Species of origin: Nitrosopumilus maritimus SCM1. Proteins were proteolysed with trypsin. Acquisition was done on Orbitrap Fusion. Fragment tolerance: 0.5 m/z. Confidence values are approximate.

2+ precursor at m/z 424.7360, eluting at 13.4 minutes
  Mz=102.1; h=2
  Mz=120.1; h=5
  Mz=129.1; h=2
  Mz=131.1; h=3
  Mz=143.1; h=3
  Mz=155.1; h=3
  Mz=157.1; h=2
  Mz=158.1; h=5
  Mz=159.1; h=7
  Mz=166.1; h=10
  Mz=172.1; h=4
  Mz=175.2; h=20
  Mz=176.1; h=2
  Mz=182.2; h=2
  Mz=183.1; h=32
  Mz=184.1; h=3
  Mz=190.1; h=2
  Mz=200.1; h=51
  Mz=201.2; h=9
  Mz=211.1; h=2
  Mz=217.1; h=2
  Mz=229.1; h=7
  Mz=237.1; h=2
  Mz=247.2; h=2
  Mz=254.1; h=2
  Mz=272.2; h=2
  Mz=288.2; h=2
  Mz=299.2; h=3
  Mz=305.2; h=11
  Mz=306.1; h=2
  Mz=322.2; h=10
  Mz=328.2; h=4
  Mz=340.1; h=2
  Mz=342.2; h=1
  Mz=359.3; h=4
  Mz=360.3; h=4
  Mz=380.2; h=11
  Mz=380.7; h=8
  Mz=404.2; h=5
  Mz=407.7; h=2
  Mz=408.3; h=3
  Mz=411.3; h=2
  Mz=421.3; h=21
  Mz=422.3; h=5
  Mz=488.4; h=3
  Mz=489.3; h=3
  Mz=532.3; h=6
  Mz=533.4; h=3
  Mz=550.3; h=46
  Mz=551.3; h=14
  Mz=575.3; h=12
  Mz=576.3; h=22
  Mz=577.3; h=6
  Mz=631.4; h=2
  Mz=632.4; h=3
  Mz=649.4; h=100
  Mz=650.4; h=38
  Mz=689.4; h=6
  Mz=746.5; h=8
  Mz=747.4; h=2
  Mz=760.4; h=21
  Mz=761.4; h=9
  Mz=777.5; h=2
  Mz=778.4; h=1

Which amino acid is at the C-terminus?
The residue is arginine (R).

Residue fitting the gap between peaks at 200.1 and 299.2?
They sit 99.1 apart, and that matches valine (V) (residue mass 99.1).

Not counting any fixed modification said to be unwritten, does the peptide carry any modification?
No, none to report.

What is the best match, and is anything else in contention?
AQVEVFR
Certainty: 99%

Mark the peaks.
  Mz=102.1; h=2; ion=n/a
  Mz=120.1; h=5; ion=immonium F
  Mz=129.1; h=2; ion=n/a
  Mz=131.1; h=3; ion=n/a
  Mz=143.1; h=3; ion=n/a
  Mz=155.1; h=3; ion=n/a
  Mz=157.1; h=2; ion=n/a
  Mz=158.1; h=5; ion=y1-17
  Mz=159.1; h=7; ion=n/a
  Mz=166.1; h=10; ion=n/a
  Mz=172.1; h=4; ion=a2
  Mz=175.2; h=20; ion=y1
  Mz=176.1; h=2; ion=n/a
  Mz=182.2; h=2; ion=n/a
  Mz=183.1; h=32; ion=b2-17
  Mz=184.1; h=3; ion=n/a
  Mz=190.1; h=2; ion=n/a
  Mz=200.1; h=51; ion=b2
  Mz=201.2; h=9; ion=n/a
  Mz=211.1; h=2; ion=n/a
  Mz=217.1; h=2; ion=n/a
  Mz=229.1; h=7; ion=n/a
  Mz=237.1; h=2; ion=n/a
  Mz=247.2; h=2; ion=n/a
  Mz=254.1; h=2; ion=n/a
  Mz=272.2; h=2; ion=n/a
  Mz=288.2; h=2; ion=n/a
  Mz=299.2; h=3; ion=b3
  Mz=305.2; h=11; ion=y2-17
  Mz=306.1; h=2; ion=n/a
  Mz=322.2; h=10; ion=y2
  Mz=328.2; h=4; ion=n/a
  Mz=340.1; h=2; ion=n/a
  Mz=342.2; h=1; ion=n/a
  Mz=359.3; h=4; ion=n/a
  Mz=360.3; h=4; ion=n/a
  Mz=380.2; h=11; ion=y6-18^2+
  Mz=380.7; h=8; ion=n/a
  Mz=404.2; h=5; ion=y3-17
  Mz=407.7; h=2; ion=n/a
  Mz=408.3; h=3; ion=n/a
  Mz=411.3; h=2; ion=n/a
  Mz=421.3; h=21; ion=y3
  Mz=422.3; h=5; ion=y3 13C
  Mz=488.4; h=3; ion=n/a
  Mz=489.3; h=3; ion=n/a
  Mz=532.3; h=6; ion=y4-18
  Mz=533.4; h=3; ion=n/a
  Mz=550.3; h=46; ion=y4
  Mz=551.3; h=14; ion=y4 13C
  Mz=575.3; h=12; ion=n/a
  Mz=576.3; h=22; ion=n/a
  Mz=577.3; h=6; ion=n/a
  Mz=631.4; h=2; ion=n/a
  Mz=632.4; h=3; ion=y5-17
  Mz=649.4; h=100; ion=y5
  Mz=650.4; h=38; ion=y5 13C
  Mz=689.4; h=6; ion=n/a
  Mz=746.5; h=8; ion=n/a
  Mz=747.4; h=2; ion=n/a
  Mz=760.4; h=21; ion=y6-17
  Mz=761.4; h=9; ion=y6-17 13C
  Mz=777.5; h=2; ion=n/a
  Mz=778.4; h=1; ion=n/a

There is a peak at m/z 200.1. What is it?
m/z 200.1 is labelled b2, which refers to the first 2 residues (AQ), charge 1+.